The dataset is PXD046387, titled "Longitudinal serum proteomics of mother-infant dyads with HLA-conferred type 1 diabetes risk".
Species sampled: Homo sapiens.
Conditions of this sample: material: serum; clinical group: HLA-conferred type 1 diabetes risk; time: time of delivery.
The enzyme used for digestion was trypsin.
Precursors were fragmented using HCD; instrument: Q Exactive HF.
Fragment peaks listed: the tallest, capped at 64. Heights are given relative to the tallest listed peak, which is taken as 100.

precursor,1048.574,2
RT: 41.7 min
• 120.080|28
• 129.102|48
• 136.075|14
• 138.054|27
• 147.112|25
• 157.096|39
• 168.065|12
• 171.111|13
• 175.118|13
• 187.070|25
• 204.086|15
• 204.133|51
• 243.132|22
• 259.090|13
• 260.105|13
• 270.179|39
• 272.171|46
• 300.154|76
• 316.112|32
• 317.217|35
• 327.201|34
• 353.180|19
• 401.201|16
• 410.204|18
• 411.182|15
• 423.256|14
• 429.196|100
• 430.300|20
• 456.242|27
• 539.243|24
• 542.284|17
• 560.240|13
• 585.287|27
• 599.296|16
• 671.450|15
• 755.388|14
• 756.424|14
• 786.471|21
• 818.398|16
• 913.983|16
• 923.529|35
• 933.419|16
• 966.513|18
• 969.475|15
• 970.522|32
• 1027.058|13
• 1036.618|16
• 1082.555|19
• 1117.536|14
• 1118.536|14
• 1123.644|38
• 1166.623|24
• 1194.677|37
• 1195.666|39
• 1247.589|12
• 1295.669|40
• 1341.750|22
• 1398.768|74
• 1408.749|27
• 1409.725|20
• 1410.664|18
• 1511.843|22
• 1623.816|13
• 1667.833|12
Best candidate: [+43.0058]-ILGEELGFASLHDLQLLGK
Confidence: 90%
Modifications: carbamylation on the N-terminus; Formula: C95H154N24O29; Matched intensity: 63%; Cleavages seen: 17 of 18; Protein match: Apolipoprotein B-100 (APOB, P04114); Position in protein: 779-797; Order not fixed by the main ion series: L14-Q15
Assigned peaks: 120.080 -> imm. F, 129.102 -> a1, 147.112 -> y1, 157.096 -> b1, 171.111 -> int(LG), 187.070 -> int(GE), 204.133 -> y2, 243.132 -> int(EL), 259.090 -> int(EE), 270.179 -> b2, 300.154 -> int(LGE), 316.112 -> int(GEE), 317.217 -> y3, 327.201 -> b3, 429.196 -> int(LGEE), 430.300 -> y4, 456.242 -> b4, 585.287 -> b5, 671.450 -> y6, 755.388 -> b7, 756.424 -> y14²⁺, 786.471 -> y7, 913.983 -> y17²⁺, 923.529 -> y8, 966.513 -> b18-H2O²⁺, 970.522 -> y18²⁺, 1036.618 -> y9, 1123.644 -> y10, 1194.677 -> y11, 1341.750 -> y12, 1398.768 -> y13, 1511.843 -> y14